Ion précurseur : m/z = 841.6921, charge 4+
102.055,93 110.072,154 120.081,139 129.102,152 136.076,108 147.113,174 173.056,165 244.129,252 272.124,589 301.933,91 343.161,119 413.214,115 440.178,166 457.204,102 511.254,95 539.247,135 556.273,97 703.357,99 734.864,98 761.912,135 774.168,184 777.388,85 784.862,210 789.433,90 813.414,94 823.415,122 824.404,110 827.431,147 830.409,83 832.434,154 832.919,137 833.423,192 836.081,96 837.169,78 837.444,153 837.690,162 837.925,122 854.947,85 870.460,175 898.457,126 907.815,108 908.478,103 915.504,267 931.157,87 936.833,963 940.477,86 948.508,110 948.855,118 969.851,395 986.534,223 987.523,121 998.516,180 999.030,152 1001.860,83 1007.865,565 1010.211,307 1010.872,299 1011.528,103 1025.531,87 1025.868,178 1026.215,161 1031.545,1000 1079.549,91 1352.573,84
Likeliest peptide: DGVANVSIEDRVISLSGEHSIIGRTM(ox)VVHEK
How sure: high
Modifications: oxidation on M26
Molecular formula: C142H239N43O49S
Calculated monoisotopic mass: 3362.7253 Da
Source protein: Superoxide dismutase [Cu-Zn] (Sod1, P08228)
Location: 93-123
Species: Mus musculus
Measured neutral mass: 3362.739 Da
Residues whose order the peaks leave open: D1-G2, I8-I13, S14-L15, G17-E18, H19-V28, H29-E30
What each peak is: 102.055 Imm-E, 110.072 Imm-H, 129.102 y1-H2O, 147.113 y1, 173.056 b2, 244.129 a3, 272.124 b3, 343.161 b4, 413.214 y3, 440.178 b5-NH3, 457.204 b5, 539.247 b6-NH3, 556.273 b6, 761.912 y13^2+, 854.947 y15^2+, 898.457 y16^2+, 907.815 y24^3+, 936.833 y25^3+, 969.851 y26^3+, 998.516 y18^2+, 1007.865 y27^3+, 1031.545 y28^3+

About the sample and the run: The analysed material came from Mus musculus. The peptides result from digestion with trypsin. Acquisition: HCD on Q Exactive HF.